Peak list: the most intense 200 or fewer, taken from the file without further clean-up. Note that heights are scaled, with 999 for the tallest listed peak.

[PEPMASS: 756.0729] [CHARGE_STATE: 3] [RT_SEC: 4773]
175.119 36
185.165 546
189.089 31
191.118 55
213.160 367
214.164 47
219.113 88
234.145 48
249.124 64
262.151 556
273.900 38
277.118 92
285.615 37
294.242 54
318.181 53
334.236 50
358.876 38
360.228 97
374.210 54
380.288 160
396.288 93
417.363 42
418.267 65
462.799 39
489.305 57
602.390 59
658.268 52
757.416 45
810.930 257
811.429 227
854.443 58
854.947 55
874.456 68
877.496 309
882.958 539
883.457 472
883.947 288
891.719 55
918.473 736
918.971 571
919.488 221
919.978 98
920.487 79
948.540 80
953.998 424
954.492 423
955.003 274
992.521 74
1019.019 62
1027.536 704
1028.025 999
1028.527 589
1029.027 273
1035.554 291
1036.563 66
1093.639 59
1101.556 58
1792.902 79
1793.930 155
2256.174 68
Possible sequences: {"IVFAAGSPFLRDQFLLNDSR": 0.99}
Modifications: none
Formula: C104H160N28O29
Precursor error: +2.8 ppm
Matched intensity: 56%
Source protein: Zinc finger and BTB domain-containing protein 26 (ZBTB26, Q9HCK0)
Organism: Homo sapiens
Precursor neutral mass: 2265.197 Da
Fragment assignments: 175.119 (y1); 185.165 (a2); 189.089 (y3²⁺); 191.118 (internal FA-CO); 213.160 (b2); 214.164 (b2 M+1); 219.113 (internal FA); 262.151 (y2); 318.181 (internal VFA); 360.228 (b3); 810.930 (y13²⁺); 811.429 (y13²⁺ M+1); 854.443 (y14²⁺); 854.947 (y14²⁺ M+1); 874.456 (y15-NH3²⁺); 882.958 (y15²⁺); 883.457 (y15²⁺ M+1); 918.473 (y16²⁺); 918.971 (y16²⁺ M+1); 953.998 (y17²⁺); 954.492 (y17²⁺ M+1); 992.521 (y8); 1019.019 (y18-NH3²⁺); 1027.536 (y18²⁺)

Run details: Sample species: Homo sapiens. Recorded for this sample: strain: U2OS; treatment: hydroxyurea; time: 2 h; extract: His10-SUMO-2 conjugate purification (denaturing). Digestion of the proteins employed trypsin. The experiment used HCD for fragmentation.